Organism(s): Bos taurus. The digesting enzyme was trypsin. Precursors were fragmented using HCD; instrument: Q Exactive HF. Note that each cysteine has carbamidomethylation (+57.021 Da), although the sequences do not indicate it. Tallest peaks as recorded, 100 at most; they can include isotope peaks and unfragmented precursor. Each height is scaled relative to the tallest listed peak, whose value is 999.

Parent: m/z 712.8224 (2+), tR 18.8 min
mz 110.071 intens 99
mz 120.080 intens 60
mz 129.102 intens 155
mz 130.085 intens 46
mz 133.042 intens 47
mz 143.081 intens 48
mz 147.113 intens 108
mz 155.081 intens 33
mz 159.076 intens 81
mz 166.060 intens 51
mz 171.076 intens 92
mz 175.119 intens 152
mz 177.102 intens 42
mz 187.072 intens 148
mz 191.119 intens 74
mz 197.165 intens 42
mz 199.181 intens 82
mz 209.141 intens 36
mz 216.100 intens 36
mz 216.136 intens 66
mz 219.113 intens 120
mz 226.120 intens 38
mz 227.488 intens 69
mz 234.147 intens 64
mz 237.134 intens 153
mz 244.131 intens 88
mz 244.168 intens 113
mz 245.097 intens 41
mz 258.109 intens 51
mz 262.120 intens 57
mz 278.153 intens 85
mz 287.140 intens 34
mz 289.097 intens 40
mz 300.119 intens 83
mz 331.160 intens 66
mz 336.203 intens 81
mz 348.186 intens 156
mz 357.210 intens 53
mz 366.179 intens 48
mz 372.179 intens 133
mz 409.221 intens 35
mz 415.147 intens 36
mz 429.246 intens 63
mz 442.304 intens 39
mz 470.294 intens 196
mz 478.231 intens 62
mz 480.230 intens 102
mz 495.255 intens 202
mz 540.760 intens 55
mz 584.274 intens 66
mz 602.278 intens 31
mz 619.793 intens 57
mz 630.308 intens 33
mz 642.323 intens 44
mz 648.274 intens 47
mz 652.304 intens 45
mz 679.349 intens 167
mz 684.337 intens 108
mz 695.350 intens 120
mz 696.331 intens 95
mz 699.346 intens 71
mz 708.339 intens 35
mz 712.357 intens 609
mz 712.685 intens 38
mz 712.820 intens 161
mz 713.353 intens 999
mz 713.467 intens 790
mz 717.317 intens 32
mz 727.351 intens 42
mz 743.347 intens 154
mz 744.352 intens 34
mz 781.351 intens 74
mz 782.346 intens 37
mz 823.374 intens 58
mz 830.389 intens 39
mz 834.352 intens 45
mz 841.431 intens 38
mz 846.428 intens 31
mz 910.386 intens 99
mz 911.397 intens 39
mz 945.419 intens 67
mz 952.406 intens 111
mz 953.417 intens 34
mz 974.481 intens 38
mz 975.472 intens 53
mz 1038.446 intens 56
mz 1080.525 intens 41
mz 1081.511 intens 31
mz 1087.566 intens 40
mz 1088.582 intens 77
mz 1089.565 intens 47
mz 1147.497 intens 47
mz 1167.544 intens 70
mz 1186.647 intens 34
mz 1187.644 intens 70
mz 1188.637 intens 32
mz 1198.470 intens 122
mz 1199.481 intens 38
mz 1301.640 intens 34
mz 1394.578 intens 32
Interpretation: GEASKEDIDMAMK - 99%
Molecular formula: C57H97N15O23S2
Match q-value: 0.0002
Protein match: Hydroxyacyl-coenzyme A dehydrogenase, mitochondrial (HADH, F1N338)
Location: 237-249
Taxon: Bos taurus
Precursor neutral mass: 1423.630 Da
Stretches of unproven order: G1-E2, M10-A11
Ion assignments: 712.820 = p++, 129.102 = y1-H2O, 187.072 = b2, 952.406 = y8, 147.113 = y1, 480.230 = y4, 278.153 = y2, 159.076 = a2, 1167.544 = y10, 945.419 = b9, 584.274 = y10++, 823.374 = y7, 619.793 = y11++, 540.760 = y9++, 258.109 = b3, 1147.497 = b11, 130.085 = y1-NH3, 1080.525 = y9, 830.389 = b8, 708.339 = y6, 953.417 = y8 iso1, 717.317 = b7, 602.278 = b6